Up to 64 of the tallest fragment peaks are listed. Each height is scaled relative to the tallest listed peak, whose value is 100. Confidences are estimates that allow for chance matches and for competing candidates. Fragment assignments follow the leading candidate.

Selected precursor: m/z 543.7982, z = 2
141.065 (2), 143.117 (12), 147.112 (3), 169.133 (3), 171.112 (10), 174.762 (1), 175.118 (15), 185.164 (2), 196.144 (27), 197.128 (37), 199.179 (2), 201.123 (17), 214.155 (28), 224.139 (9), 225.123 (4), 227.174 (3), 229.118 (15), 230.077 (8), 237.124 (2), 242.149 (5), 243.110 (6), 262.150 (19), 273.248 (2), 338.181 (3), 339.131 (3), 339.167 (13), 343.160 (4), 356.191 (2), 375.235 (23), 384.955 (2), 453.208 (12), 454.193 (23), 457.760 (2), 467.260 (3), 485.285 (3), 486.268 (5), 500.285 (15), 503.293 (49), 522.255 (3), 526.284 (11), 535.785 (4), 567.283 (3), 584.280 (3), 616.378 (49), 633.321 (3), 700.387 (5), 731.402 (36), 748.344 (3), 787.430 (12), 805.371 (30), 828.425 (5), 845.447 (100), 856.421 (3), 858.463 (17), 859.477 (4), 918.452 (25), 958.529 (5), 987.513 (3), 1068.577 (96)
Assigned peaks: 175.118 is y1+; 201.123 is int. LS; 214.155 is a2+; 224.139 is b2-H2O+; 225.123 is b2-NH3+; 229.118 is int. DI; 230.077 is int. ND; 242.149 is b2+; 262.150 is y2+; 338.181 is b3-H2O+; 339.167 is b3-NH3+; 343.160 is int. IND; 356.191 is b3+; 375.235 is y3+; 453.208 is b4-H2O+; 454.193 is b4-NH3+; 485.285 is y4-H2O+; 486.268 is y4-NH3+; 503.293 is y4+; 616.378 is y5+; 731.402 is y6+; 828.425 is y7-NH3+; 845.447 is y7+; 958.529 is y8+
Putative peptide: QINDIQLSR [firm, 99%]
Chemical formula: C45H79N15O16
Share of listed intensity explained: 55%
Bond coverage: 8 of 8
Protein: Eukaryotic translation initiation factor 3 subunit I (EIF3I, Q13347)
Protein positions: 190-198
Protein's organism: Homo sapiens

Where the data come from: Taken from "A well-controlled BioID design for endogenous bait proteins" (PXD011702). organism=Homo sapiens. HCT116 cells, doxorubicin 1 µM and biotin 50 µM for 24 h, RIPA lysis, streptavidin bead enrichment of biotinylated proteins, on-bead trypsin digestion, label-free LC-MS/MS on Q Exactive (HCD). Peptides were produced with trypsin as the protease. Mass spectrometer used: Q Exactive. Charge deconvolution was applied to those fragments whose charge was readable.